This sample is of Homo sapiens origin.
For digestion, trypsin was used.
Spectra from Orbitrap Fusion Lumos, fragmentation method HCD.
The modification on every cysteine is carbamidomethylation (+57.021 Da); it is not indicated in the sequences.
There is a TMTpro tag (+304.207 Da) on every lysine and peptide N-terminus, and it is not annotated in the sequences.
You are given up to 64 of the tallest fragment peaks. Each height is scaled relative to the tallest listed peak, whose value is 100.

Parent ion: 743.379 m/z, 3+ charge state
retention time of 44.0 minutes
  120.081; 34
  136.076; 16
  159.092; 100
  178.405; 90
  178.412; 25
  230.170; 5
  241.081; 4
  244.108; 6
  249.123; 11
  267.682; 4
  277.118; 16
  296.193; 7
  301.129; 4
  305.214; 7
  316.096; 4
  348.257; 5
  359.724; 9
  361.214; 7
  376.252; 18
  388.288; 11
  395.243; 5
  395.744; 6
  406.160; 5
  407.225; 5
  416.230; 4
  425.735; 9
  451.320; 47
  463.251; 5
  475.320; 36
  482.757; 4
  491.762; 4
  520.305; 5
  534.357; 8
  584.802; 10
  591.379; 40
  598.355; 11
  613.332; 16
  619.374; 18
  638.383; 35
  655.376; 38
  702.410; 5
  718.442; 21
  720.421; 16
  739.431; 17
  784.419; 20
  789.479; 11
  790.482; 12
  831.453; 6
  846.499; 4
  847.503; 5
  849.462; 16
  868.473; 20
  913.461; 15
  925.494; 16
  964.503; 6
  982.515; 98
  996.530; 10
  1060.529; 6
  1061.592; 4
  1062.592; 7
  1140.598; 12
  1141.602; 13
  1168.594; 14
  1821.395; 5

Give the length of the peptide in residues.
It contains 14 residues.

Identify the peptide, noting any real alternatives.
AVYTEGGWFEEGM(ox)K
Confidence: confident

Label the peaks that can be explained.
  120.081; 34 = immonium F
  136.076; 16 = immonium Y
  159.092; 100 = immonium W
  178.405; 90 = none
  178.412; 25 = none
  230.170; 5 = none
  241.081; 4 = none
  244.108; 6 = int(GW)
  249.123; 11 = int(FE-CO)
  267.682; 4 = none
  277.118; 16 = int(FE)
  296.193; 7 = none
  301.129; 4 = int(GGW)
  305.214; 7 = cleaved tag
  316.096; 4 = none
  348.257; 5 = a1
  359.724; 9 = none
  361.214; 7 = none
  376.252; 18 = b1
  388.288; 11 = none
  395.243; 5 = none
  395.744; 6 = none
  406.160; 5 = int(FEE)
  407.225; 5 = none
  416.230; 4 = none
  425.735; 9 = none
  451.320; 47 = y1
  463.251; 5 = none
  475.320; 36 = b2
  482.757; 4 = none
  491.762; 4 = none
  520.305; 5 = none
  534.357; 8 = y2-CH4SO
  584.802; 10 = none
  591.379; 40 = y3-CH4SO
  598.355; 11 = y2
  613.332; 16 = none
  619.374; 18 = none
  638.383; 35 = b3
  655.376; 38 = y3
  702.410; 5 = none
  718.442; 21 = none
  720.421; 16 = y4-CH4SO
  739.431; 17 = b4
  784.419; 20 = y4
  789.479; 11 = none
  790.482; 12 = none
  831.453; 6 = none
  846.499; 4 = none
  847.503; 5 = none
  849.462; 16 = y5-CH4SO
  868.473; 20 = b5
  913.461; 15 = y5
  925.494; 16 = b6
  964.503; 6 = b7-H2O
  982.515; 98 = b7
  996.530; 10 = y6-CH4SO
  1060.529; 6 = y6
  1061.592; 4 = none
  1062.592; 7 = none
  1140.598; 12 = a8
  1141.602; 13 = a8 iso1
  1168.594; 14 = b8
  1821.395; 5 = none